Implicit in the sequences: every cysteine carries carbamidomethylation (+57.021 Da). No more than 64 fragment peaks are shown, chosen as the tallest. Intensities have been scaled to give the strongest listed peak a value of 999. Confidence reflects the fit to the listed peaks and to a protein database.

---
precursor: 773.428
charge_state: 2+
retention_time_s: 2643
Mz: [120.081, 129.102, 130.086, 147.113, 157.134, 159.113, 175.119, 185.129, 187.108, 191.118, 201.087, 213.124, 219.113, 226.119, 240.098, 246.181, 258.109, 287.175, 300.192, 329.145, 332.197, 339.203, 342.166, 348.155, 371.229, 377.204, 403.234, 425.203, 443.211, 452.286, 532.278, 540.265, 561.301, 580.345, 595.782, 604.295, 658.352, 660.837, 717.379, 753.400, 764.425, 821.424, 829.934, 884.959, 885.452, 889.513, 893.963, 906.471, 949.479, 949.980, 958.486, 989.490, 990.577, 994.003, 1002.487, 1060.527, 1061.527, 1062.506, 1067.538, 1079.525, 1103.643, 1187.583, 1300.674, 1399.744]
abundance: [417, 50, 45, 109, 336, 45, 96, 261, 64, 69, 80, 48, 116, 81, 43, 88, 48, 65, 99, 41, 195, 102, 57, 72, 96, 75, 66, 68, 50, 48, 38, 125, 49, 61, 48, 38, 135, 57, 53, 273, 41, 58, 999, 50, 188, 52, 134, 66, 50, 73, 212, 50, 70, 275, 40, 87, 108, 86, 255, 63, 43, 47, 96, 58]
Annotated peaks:
* 129.102 = y1-18
* 130.086 = y1-17
* 147.113 = y1
* 185.129 = a2
* 213.124 = b2
* 246.181 = y2
* 342.166 = b3
* 425.203 = b4-18
* 443.211 = b4
* 764.425 = parent-18^2+
* 889.513 = y8
* 1103.643 = y10
* 1187.583 = b11
* 1300.674 = b12
* 1399.744 = b13
First choice: [Formyl]-IAETLTGSRETIVK
Confidence: 0.50
Could also be: IAET[Formyl]LTGSRETIVK, probability 0.15

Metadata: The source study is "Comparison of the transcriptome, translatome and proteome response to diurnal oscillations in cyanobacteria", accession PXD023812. The sample was obtained from Synechocystis sp. PCC 6803 substr. GT-I. Sample conditions: strain: PCC 6803 substrain GT-I; material: cells; medium: BG-11; setting: turbidostat photobioreactor, artificial day-night light regime, 7% CO2. The sample was digested using trypsin. Peptides were fragmented with HCD and the spectra were recorded on Q Exactive HF.